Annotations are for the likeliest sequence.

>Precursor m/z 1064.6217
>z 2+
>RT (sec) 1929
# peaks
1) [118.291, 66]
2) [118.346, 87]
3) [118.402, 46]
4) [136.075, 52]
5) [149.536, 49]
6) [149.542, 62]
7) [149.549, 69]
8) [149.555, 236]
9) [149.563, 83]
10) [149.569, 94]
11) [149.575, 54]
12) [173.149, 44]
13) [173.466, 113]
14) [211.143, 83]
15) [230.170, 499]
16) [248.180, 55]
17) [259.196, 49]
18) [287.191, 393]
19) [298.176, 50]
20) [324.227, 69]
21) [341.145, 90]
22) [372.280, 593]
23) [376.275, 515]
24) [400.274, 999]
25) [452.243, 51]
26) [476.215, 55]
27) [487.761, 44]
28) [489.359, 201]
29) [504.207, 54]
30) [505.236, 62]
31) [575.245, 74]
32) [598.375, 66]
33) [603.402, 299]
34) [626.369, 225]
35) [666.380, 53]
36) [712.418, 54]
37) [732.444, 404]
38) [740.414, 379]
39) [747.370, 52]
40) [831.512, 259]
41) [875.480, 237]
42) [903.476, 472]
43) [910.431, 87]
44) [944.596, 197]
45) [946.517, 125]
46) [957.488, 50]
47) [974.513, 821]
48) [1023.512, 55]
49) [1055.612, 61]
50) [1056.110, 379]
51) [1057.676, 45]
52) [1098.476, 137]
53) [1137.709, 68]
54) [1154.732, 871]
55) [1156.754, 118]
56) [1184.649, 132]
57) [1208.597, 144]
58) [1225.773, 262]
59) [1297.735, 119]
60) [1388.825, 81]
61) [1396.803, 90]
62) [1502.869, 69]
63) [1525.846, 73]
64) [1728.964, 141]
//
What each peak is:
y1 +K[TMT6plex]: 376.275
y2 +I: 489.359
y3 +N: 603.402
y4 +E: 732.444
y5 +V: 831.512
y6 +L: 944.596
y7 +L: 1057.676
y8 +P: 1154.732
y9 +A: 1225.773
y10 +Y: 1388.825
y11 +N: 1502.869
y13 +PE: 1728.964
b1 +[TMT6plex]-G: 287.191
b2 +L: 400.274
b4 +PE: 626.369
b5 +N: 740.414
b6 +Y: 903.476
b7 +A: 974.513
b9 +PL: 1184.649
b10 +L: 1297.735
b11 +V: 1396.803
b12 +E: 1525.846
y8-NH3: 1137.709
b7-NH3: 957.488
a1: 259.196
a2: 372.280
a4: 598.375
a5: 712.418
a6: 875.480
a7: 946.517
parent-H2O^2+: 1055.612
parent-NH3^2+: 1056.110
internal LP: 211.143
internal PLL: 324.227
internal PEN: 341.145
internal PENY: 504.207
internal PENYA: 575.245
internal PLLVEN: 666.380
imm(Y): 136.075
intact tag: 230.170
First choice: [TMT6plex]-GLPENYAPLLVENIK[TMT6plex], probability 0.99
PTMs: a TMT 6/10/11-plex tag on the N-terminus and a TMT 6/10/11-plex tag on K15
Molecular formula: C93[13C]8H164N20[15N]2O27
Calculated monoisotopic mass: 2127.2345 Da
Explained intensity: 84%
Backbone bonds with an ion: 13 of 14
Protein: Probable electron transfer flavoprotein subunit alpha (CTHT_0034170, G0S648)
Order not fixed by the main ion series: P3-E4

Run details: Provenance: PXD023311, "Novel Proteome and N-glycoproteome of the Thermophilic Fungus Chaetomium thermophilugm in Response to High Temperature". The analysed material came from Thermochaetoides thermophila. Sample details: strain: CGMCC 3.17990; material: mycelium; medium: CCM medium; time: 3 days growth; temperature: 30, 50 and 55 °C mixed in one TMT set; fraction: 8. Proteolytic enzyme: trypsin. The fragmentation method was HCD, and the measurements were made on Q Exactive Plus.